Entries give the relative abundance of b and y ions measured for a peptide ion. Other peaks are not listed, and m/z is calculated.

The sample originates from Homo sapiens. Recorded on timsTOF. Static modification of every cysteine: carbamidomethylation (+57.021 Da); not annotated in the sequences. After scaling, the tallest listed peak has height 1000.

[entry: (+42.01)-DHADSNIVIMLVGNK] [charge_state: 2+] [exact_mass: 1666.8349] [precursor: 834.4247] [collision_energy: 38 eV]
mass, rel_int, annotation
366.141, 557, b3
417.246, 1000, y4
530.330, 847, y5
568.200, 618, b5
661.370, 443, y6
682.243, 443, b6
795.327, 557, b7
873.523, 580, y8
1007.479, 420, b9
1100.650, 405, y10
1187.682, 382, y11
1251.604, 267, b11
1302.709, 351, y12
1350.672, 603, b12

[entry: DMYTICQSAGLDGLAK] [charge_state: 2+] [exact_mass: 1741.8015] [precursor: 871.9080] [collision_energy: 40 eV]
mass, rel_int, annotation
247.075, 494, b2
388.255, 723, y4
410.138, 603, b3
503.282, 717, y5
511.186, 795, b4
616.366, 374, y6
624.270, 277, b5
673.388, 934, y7
744.425, 861, y8
784.300, 663, b6
831.457, 1000, y9
912.359, 440, b7
959.516, 668, y10
999.391, 542, b8
1119.546, 614, y11
1127.450, 235, b10
1232.630, 199, y12
1240.534, 199, b11
1333.678, 223, y13

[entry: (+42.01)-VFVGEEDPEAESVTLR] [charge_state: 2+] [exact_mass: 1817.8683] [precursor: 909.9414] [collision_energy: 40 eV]
mass, rel_int, annotation
289.155, 878, b2
388.223, 1000, b3
389.251, 725, y3
445.245, 603, b4
488.319, 954, y4
574.287, 618, b5
575.351, 214, y5
703.330, 382, b6
704.394, 740, y6
775.431, 405, y7
818.357, 618, b7
1001.526, 687, y9
1044.452, 435, b9
1115.489, 290, b10
1116.553, 366, y10
1245.596, 511, y11
1374.638, 412, y12
1431.660, 443, y13
1530.728, 511, y14

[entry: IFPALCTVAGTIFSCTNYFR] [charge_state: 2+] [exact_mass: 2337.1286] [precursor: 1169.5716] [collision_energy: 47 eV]
mass, rel_int, annotation
429.250, 414, b4
485.251, 945, y3
542.334, 1000, b5
700.341, 510, y5
702.364, 386, b6
803.412, 407, b7
860.372, 441, y6
902.480, 290, b8
947.404, 352, y7
973.518, 234, b9
1030.539, 228, b10
1094.472, 634, y8
1131.587, 331, b11
1207.556, 448, y9
1365.626, 448, y11
1391.739, 386, b13
1436.663, 338, y12

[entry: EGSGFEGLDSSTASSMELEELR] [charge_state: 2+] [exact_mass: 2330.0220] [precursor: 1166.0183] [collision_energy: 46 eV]
mass, rel_int, annotation
288.203, 471, y2
417.246, 1000, y3
659.372, 236, y5
777.341, 252, b8
788.415, 342, y6
892.368, 244, b9
1093.519, 642, y9
1167.480, 748, b12
1325.549, 390, b14

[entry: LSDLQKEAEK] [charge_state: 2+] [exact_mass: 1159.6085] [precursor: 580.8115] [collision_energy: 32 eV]
mass, rel_int, annotation
276.155, 402, y2
316.150, 669, b3
429.234, 132, b4
557.293, 624, b5
604.330, 620, y5
732.389, 147, y6
814.430, 214, b7
845.473, 252, y7
960.500, 244, y8
1014.510, 117, b9
1047.532, 1000, y9

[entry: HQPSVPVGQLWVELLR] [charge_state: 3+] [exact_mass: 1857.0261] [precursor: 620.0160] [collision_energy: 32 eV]
mass, rel_int, annotation
288.203, 392, y2
373.203, 910, b7²⁺
401.287, 312, y3
450.210, 397, b4
464.784, 522, y7²⁺
522.285, 518, b10²⁺
530.330, 628, y4
549.278, 915, b5
557.324, 598, y9²⁺
615.325, 266, b11²⁺
629.398, 769, y5
646.331, 492, b6
655.385, 522, y11²⁺
664.859, 407, b12²⁺
745.399, 568, b7
802.421, 472, b8
815.477, 1000, y6
842.464, 754, b15²⁺
928.561, 392, y7
930.479, 317, b9
1043.563, 548, b10
1056.620, 126, y8
1113.641, 256, y9

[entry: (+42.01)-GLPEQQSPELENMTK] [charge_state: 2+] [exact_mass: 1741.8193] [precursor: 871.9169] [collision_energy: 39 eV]
mass, rel_int, annotation
622.286, 1000, y5
735.371, 551, y6
782.368, 857, b7
864.413, 265, y7
961.466, 418, y8
1364.633, 592, b12

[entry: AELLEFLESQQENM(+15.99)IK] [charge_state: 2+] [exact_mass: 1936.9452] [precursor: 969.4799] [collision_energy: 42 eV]
mass, rel_int, annotation
201.087, 510, b2
260.197, 367, y2
314.171, 660, b3
407.232, 810, y3
427.255, 789, b4
521.275, 1000, y4
556.298, 837, b5
650.318, 497, y5
703.366, 435, b6
778.376, 306, y6
816.450, 361, b7
906.435, 599, y7
945.493, 646, b8
993.467, 551, y8
1032.525, 497, b9
1122.510, 340, y9
1160.583, 299, b10
1235.594, 469, y10
1382.662, 538, y11
1417.685, 238, b12
1624.789, 170, y13